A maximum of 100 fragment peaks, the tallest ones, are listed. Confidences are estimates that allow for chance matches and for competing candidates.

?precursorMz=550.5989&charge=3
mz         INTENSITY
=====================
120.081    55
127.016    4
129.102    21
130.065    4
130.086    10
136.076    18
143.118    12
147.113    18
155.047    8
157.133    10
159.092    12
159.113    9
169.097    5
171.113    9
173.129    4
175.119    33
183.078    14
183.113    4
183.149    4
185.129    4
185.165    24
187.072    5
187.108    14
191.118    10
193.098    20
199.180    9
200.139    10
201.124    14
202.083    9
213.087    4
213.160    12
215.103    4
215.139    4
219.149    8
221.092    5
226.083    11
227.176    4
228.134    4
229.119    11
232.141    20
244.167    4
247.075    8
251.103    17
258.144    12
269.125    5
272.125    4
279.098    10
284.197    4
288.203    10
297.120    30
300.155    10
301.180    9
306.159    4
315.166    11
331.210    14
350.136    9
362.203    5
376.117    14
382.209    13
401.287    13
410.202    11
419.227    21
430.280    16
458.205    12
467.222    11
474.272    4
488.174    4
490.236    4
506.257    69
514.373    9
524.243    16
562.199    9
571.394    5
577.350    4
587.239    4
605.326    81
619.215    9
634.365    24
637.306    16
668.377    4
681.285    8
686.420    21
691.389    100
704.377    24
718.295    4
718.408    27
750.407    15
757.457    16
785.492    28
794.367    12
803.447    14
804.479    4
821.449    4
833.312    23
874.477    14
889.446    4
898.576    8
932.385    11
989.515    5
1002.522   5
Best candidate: MDEWGVDVIVSGSQK
Assignment confidence: 99%
Also possible: none
Modifications: none; Molecular formula: C71H112N18O25S; Error: -1.1 ppm; Share of listed intensity explained: 27%; Backbone bonds with an ion: 11 of 14; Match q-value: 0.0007; Precursor neutral mass: 1648.775 Da
Assignments: y1 (147.113) | y3 (362.203) | y4 (419.227) | y5 (506.257) | y6 (605.326) | y7 (718.408) | b2 (247.075) | b3 (376.117) | b4 (562.199) | b5 (619.215) | b7 (833.312) | b8 (932.385) | y1-H2O (129.102) | y1-NH3 (130.086) | y2-NH3 (258.144) | internal GVD (272.125) | internal WGVD (458.205) | internal DEWG (488.174) | imm. W (159.092)

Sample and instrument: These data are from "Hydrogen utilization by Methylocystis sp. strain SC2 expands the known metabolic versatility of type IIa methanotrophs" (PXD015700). The sample is from Methylocystis hydrogenophila. Sample details: strain: SC2; material: cells. Peptides were generated by digestion with trypsin. Analysis was carried out on Q Exactive.